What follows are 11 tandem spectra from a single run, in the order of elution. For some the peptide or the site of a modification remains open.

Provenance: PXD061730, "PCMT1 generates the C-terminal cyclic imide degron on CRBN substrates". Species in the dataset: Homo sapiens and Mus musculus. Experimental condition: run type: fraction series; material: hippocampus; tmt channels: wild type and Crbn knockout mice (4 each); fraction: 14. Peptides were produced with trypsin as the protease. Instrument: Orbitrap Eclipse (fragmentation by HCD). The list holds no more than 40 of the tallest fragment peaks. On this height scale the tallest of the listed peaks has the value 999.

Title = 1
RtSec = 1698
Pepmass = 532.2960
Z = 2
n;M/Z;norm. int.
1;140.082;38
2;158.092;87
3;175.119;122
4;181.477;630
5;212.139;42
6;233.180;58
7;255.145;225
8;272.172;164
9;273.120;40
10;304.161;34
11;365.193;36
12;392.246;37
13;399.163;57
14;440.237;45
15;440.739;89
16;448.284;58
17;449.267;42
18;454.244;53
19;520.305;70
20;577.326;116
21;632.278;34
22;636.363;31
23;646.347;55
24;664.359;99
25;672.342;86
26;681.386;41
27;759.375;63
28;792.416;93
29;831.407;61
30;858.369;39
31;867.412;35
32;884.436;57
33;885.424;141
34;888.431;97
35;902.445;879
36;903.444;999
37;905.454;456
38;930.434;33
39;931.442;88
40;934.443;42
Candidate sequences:
1. (tmtpro)-SGAGSQPR [0.95]
Calculated mass: 1062.5743 Da | Precursor mass error: +3.0 ppm | Intensity explained: 23% | Bonds covered: 7 of 7 | Protein: Homeobox protein unc-4 homolog (Uncx, O08934) | Position in protein: 297-304 | Precursor neutral mass: 1062.577 Da | Order not shown by the fragments: none
Interpreted peaks: 158.092 (y1-NH3), 175.119 (y1), 255.145 (y2-NH3), 272.172 (y2), 273.120 (internal-GSQ), 392.246 (b1), 449.267 (b2), 520.305 (b3), 577.326 (b4), 636.363 (a5), 646.347 (b5-H2O), 664.359 (b5), 672.342 (y7), 792.416 (b6)

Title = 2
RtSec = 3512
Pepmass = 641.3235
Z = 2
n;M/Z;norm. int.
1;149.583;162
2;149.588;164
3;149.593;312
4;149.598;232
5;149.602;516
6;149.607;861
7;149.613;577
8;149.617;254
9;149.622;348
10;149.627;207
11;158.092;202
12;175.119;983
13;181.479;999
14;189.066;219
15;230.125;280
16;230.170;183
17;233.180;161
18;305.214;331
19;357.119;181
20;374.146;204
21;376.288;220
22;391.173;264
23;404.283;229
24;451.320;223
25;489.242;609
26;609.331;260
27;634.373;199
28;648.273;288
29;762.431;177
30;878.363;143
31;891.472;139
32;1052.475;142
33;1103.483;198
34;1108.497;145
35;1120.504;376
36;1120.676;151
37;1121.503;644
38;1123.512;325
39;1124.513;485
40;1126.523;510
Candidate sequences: no peptide assigned
Precursor neutral mass: 1280.632 Da

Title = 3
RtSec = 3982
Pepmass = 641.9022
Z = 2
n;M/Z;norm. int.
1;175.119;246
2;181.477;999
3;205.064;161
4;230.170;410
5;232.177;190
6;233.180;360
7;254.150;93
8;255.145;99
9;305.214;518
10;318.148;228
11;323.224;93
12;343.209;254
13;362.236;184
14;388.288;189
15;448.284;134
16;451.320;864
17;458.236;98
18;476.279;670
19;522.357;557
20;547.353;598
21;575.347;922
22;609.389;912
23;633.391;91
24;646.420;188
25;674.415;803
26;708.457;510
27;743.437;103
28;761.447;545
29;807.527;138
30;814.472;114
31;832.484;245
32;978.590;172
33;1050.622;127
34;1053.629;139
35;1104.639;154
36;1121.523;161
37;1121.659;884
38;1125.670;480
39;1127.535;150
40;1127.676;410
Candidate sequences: no reliable match
Precursor neutral mass: 1281.790 Da

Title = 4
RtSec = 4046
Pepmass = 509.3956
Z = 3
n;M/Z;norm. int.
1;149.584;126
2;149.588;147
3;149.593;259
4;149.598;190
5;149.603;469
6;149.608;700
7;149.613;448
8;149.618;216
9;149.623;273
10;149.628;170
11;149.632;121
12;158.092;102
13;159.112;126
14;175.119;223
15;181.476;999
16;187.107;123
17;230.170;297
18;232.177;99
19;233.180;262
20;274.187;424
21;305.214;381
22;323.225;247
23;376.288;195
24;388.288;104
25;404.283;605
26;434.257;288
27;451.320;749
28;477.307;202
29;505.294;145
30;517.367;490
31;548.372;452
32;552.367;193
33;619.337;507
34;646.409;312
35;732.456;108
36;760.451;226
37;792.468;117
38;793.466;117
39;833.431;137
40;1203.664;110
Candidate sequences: no reliable match
Precursor neutral mass: 1525.165 Da

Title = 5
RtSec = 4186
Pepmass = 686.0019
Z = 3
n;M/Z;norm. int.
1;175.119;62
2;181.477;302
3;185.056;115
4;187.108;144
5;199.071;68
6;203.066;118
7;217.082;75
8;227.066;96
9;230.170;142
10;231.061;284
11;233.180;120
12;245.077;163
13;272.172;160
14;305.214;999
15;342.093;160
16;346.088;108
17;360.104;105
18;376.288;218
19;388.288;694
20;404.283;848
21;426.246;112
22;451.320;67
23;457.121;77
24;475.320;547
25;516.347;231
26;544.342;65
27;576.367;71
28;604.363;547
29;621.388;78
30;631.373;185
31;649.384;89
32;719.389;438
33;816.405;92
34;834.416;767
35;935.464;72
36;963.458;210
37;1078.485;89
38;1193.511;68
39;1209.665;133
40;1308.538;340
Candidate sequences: no reliable match
Precursor neutral mass: 2054.984 Da

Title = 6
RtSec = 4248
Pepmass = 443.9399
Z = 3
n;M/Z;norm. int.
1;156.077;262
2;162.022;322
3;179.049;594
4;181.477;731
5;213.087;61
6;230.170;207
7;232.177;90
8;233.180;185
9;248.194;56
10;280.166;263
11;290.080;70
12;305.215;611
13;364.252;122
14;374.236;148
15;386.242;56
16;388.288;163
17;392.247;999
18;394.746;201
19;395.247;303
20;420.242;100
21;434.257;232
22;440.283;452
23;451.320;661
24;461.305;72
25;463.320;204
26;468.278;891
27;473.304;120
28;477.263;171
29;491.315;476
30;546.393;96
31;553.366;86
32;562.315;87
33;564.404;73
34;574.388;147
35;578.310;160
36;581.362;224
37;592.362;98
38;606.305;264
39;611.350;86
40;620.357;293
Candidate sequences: unassigned
Precursor neutral mass: 1328.798 Da

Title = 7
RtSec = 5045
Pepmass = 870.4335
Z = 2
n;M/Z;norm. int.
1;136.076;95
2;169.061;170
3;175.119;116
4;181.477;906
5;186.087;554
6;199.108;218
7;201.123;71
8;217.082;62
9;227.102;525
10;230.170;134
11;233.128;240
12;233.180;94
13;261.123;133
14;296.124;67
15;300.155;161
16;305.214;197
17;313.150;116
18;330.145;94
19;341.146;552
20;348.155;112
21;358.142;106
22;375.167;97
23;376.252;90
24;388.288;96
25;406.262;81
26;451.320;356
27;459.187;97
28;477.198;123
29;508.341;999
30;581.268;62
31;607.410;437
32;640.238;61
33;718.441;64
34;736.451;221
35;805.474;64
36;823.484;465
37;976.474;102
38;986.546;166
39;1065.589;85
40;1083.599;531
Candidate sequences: unidentified
Precursor neutral mass: 1738.852 Da

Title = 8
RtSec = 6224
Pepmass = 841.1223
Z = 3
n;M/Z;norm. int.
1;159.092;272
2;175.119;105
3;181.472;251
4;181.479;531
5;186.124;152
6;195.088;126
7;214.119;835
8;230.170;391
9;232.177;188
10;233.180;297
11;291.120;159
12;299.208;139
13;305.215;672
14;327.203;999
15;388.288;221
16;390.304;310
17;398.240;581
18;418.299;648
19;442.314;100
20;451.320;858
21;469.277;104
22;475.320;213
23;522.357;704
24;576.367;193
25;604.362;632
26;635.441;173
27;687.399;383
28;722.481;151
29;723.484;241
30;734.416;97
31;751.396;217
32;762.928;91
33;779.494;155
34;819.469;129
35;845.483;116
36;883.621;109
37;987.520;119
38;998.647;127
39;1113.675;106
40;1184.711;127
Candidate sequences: not identified
Precursor neutral mass: 2520.345 Da

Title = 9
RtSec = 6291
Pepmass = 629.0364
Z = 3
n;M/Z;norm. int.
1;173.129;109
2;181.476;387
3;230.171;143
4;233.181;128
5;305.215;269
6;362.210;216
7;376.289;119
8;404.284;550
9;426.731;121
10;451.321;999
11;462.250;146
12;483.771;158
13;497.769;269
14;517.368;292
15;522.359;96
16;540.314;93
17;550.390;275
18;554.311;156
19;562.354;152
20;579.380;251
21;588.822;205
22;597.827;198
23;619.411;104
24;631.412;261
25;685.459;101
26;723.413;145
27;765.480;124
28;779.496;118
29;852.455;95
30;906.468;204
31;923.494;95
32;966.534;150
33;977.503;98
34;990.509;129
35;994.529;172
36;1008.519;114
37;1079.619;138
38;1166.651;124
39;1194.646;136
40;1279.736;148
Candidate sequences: unknown
Precursor neutral mass: 1884.087 Da
Seems to contain ions of: (tmtpro)-RFDEAALSIQK(tmtpro) (3+, m/z 629.37): 451.321 (y1), 579.380 (y2), 723.413 (b3), 779.496 (y4), 852.455 (b4), 923.494 (b5), 994.529 (b6), 1194.646 (b8)

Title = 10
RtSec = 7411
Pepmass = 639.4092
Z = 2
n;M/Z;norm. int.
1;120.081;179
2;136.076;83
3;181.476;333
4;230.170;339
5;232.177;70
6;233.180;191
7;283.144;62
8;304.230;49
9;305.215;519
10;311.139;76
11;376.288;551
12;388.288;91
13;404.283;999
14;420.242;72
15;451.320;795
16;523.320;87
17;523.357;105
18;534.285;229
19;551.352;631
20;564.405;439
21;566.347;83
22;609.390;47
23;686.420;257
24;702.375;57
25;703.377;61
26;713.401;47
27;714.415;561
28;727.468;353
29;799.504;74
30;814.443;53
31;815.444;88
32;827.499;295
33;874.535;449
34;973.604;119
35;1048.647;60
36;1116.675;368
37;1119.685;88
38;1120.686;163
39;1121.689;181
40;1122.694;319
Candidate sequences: no reliable match
Precursor neutral mass: 1276.804 Da

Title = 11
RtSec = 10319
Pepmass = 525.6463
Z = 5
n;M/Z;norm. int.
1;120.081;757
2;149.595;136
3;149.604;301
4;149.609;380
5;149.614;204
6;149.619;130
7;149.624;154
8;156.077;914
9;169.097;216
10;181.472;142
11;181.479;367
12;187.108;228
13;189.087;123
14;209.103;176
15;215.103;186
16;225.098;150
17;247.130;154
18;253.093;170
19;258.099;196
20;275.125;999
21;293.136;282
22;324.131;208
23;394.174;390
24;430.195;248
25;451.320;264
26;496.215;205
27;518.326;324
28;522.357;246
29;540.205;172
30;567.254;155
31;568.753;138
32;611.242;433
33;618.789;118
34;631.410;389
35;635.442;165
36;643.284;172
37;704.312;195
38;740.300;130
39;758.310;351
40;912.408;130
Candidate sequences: not identified
Precursor neutral mass: 2623.195 Da